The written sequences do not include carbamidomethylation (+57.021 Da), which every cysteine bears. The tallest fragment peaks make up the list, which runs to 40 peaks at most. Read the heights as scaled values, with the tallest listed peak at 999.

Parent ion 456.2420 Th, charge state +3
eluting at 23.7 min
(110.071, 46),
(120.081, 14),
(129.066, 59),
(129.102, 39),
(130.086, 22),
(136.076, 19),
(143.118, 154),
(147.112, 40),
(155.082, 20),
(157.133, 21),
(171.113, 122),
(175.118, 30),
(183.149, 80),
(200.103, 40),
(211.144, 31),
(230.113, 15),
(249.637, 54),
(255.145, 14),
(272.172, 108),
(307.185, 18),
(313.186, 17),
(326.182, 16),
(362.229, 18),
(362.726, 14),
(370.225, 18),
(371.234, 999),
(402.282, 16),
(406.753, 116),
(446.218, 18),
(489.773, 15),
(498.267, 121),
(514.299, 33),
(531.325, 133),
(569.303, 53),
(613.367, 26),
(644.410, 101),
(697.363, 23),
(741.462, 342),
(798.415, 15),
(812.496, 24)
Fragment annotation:
ion	m/z
b2	129.066
y1	175.118
b3	200.103
y4²⁺	249.637
y2-NH3	255.145
y2	272.172
b4	313.186
y4	498.267
b6	569.303
y6	697.363
b8	798.415
Putative IDs:
1) GAALQQTQAPEPR: 99%
Mods: none
Chemical formula: C57H95N19O20
Intensity explained: 17%
Bonds covered: 9 of 12
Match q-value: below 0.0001
Protein's organism: Mus musculus
Measured neutral mass: 1365.704 Da

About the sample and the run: Organisms in this study: Homo sapiens and Mus musculus. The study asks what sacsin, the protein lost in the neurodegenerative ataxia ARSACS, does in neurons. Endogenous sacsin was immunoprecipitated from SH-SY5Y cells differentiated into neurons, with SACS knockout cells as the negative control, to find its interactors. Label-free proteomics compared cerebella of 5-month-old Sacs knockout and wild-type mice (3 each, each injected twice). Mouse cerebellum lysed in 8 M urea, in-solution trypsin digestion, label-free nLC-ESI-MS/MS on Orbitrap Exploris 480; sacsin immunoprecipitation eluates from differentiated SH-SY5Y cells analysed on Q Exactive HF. The sample: strain: C57BL/6; material: cerebellum; genotype: Sacs knockout; extract: whole tissue lysate (8 M urea); method: Orbitrap Exploris 480. Peptides were generated by digestion with trypsin. Fragmentation was carried out by HCD.